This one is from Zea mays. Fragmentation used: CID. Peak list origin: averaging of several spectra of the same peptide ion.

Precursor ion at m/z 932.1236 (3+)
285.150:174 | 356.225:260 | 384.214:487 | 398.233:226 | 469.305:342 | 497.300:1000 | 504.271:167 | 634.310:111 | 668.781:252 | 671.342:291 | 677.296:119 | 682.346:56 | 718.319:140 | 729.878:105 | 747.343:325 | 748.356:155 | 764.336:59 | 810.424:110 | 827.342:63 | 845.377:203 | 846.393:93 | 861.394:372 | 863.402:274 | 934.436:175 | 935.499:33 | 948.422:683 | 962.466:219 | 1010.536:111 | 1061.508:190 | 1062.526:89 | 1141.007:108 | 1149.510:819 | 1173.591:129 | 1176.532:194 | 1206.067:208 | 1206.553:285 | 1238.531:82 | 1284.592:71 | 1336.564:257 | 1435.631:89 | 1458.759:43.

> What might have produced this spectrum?
GAVGVIPTDTVYSVVC(+57.02)DLSNNESIER
Est. probability: 99%
Other contenders: none close

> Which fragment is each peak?
504.271: y4
747.343: y6
861.394: y7
948.422: y8
1061.508: y9
1176.532: y10
1336.564: y11
668.781: y11(2+)
1435.631: y12
718.319: y12(2+)
1149.510: y20(2+)
1206.067: y21(2+)
285.150: b4
384.214: b5
497.300: b6
810.424: b9
1010.536: b11
1173.591: b12
1458.759: b15
1141.007: y20-NH3(2+)
356.225: a5
469.305: a6
677.296: internal PTDTVY
748.356: y6 13C
1062.526: y9 13C
1206.553: y21(2+) 13C

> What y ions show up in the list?
y4, y6, y7, y8, y9, y10, y11, y12, y20 and y21.

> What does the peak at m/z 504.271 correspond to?
The ion y4 gives the peak at m/z 504.271; it corresponds to the last 4 residues (SIER), charge 1+.